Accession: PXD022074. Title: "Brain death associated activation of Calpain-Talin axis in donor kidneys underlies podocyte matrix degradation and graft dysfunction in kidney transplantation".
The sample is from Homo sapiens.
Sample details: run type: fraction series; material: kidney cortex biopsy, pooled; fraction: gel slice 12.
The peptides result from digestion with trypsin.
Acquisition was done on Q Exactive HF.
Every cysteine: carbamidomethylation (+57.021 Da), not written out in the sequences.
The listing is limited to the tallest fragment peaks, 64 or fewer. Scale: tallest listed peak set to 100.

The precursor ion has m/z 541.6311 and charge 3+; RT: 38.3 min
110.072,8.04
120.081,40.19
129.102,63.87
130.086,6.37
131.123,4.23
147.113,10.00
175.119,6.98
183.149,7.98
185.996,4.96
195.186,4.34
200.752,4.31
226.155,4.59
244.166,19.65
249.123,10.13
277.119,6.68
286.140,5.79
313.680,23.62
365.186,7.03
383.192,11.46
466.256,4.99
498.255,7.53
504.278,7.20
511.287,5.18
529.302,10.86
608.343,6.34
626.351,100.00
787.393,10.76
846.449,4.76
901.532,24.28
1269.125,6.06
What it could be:
1. FEKVPEGPIPPSTPK (0.99)
Monoisotopic mass: 1621.8716 Da; Precursor mass error: -0.1 ppm; Explained intensity: 78%; Species: Homo sapiens; Measured neutral mass: 1621.871 Da
Peak labels: 120.081 -> immonium F | 129.102 -> y(1)-H2O | 130.086 -> y(1)-NH3 | 147.113 -> y(1) | 226.155 -> y(2)-H2O | 244.166 -> y(2) | 249.123 -> a(2) | 277.119 -> b(2) | 286.140 -> int PST | 313.680 -> y(6)^2 | 383.192 -> int VPEG | 504.278 -> b(4) | 511.287 -> y(5)-H2O | 529.302 -> y(5) | 608.343 -> y(6)-H2O | 626.351 -> y(6) | 787.393 -> b(7)